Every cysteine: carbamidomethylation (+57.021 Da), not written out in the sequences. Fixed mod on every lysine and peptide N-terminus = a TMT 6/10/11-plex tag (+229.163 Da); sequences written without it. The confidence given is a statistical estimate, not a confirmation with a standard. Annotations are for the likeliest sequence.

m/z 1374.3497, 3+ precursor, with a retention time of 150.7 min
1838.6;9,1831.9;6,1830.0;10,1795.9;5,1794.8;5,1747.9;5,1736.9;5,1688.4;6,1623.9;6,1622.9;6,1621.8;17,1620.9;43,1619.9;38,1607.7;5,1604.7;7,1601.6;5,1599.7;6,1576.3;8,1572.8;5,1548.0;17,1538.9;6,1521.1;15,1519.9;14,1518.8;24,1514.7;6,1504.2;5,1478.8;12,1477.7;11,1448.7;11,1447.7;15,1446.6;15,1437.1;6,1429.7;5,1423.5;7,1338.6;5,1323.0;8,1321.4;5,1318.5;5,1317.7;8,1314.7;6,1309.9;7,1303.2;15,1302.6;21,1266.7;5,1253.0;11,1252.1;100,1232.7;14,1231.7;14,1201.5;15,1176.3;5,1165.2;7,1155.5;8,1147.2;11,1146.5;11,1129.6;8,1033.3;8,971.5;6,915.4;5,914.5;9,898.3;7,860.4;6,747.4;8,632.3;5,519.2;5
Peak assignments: 519.2: y4, 632.3: y5 +L, 747.4: y6 +D, 860.4: y7 +L, 1477.7: y12, 1794.8: y15 +STE, 1146.5: y21++, 1302.6: y24++ +TPL, 914.5: b6, 971.5: b7 +G, 1231.7: b9 +FI, 1447.7: b11 +SE, 1518.8: b12 +A, 1619.9: b13 +T, 1830.0: b15 +PL, 1446.6: b26++, 1429.7: b11-H2O, 915.4: b6 13C, 1448.7: b11 13C, 1478.8: y12 13C, 1519.9: b12 13C, 1620.9: b13 13C, 1795.9: y15 13C
ID: VDDEILGFISEATPLGGIQAASTESCNQQLDLALCR
Assignment confidence: fairly confident
Modified residues: only the fixed ones; Chemical formula: C172[13C]4H287N46[15N]O62S2; Calculated mass: 4120.0296 Da; Matched intensity: 42%; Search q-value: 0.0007; Source protein: Lamina-associated polypeptide 2, isoform alpha (TMPO, P42166); Species: Homo sapiens

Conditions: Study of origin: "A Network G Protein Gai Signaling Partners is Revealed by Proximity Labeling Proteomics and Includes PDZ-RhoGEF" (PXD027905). Sample organism: Homo sapiens. Cleaved with trypsin. The spectra come from Orbitrap Fusion, and fragmentation was by CID. Fragment m/z values are accurate only to about 0.5.